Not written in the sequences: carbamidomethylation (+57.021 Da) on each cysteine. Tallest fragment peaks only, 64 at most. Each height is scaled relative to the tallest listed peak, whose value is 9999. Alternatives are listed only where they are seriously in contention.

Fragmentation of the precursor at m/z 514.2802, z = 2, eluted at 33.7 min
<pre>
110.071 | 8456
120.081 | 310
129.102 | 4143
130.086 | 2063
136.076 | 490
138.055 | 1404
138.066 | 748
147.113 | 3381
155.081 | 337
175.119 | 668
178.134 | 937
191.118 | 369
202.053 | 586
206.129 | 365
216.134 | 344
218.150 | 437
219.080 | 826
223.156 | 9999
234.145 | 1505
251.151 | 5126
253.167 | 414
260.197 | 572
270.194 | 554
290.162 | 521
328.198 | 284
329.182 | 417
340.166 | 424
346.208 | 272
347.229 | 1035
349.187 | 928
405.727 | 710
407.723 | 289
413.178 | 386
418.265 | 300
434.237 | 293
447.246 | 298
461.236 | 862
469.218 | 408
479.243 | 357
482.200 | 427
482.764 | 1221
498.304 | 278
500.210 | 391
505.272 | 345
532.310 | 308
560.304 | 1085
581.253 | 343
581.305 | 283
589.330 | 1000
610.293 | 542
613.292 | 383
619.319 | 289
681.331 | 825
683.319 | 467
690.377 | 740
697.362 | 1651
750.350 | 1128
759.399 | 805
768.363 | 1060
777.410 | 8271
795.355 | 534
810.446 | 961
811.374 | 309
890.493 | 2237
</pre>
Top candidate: HISTGGGASLK - 99%
Modifications: none; Monoisotopic mass: 1026.5458 Da; Share of listed intensity explained: 68%; Cleavages seen: 9 of 10; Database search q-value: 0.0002; Measured neutral mass: 1026.546 Da
Peaks accounted for:
  147.113 y1
  260.197 y2
  347.229 y3
  418.265 y4
  532.310 y6
  589.330 y7
  690.377 y8
  777.410 y9
  890.493 y10
  251.151 b2
  610.293 b7
  681.331 b8
  768.363 b9
  129.102 y1-H2O
  130.086 y1-NH3
  759.399 y9-H2O
  750.350 b9-H2O
  223.156 a2
  505.272 precursor-H2O++
  329.182 int(GASL)
  110.071 Imm-H

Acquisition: Digestion was done with trypsin. The peptide ions were fragmented by HCD; the mass spectrometer was Orbitrap Exploris 480.